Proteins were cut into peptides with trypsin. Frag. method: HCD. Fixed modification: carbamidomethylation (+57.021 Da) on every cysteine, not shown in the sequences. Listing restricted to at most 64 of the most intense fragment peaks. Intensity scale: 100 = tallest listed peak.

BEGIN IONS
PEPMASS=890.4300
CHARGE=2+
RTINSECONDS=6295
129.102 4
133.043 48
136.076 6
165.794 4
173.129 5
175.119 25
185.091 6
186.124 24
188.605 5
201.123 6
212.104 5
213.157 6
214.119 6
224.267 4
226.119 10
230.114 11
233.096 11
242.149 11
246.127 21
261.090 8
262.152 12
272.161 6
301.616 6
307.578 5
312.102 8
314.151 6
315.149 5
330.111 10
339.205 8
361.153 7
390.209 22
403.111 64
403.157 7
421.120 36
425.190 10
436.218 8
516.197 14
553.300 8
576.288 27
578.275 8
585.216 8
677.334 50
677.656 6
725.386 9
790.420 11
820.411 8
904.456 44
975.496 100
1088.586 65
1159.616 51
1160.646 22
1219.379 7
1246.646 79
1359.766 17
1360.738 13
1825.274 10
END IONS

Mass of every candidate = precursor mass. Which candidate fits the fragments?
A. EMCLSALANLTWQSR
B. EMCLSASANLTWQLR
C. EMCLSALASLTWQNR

A: EMCLSALANLTWQSR. In terms of matched b and y ions, the counts are 13 for A, 6 for B and 8 for C.

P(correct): 99%
Fragment matches: 175.119 y1+, 262.152 y2+, 390.209 y3+, 576.288 y4+, 677.334 y5+, 790.420 y6+, 904.456 y7+, 975.496 y8+, 1088.586 y9+, 1159.616 y10+, 1246.646 y11+, 261.090 b2+, 421.120 b3+, 403.111 b3-H2O+, 516.197 b4-H2O+, 233.096 a2+, 173.129 int(LS-CO), 201.123 int(LS), 272.161 int(LSA), 361.153 int(CLS), 133.043 Imm-C(cam)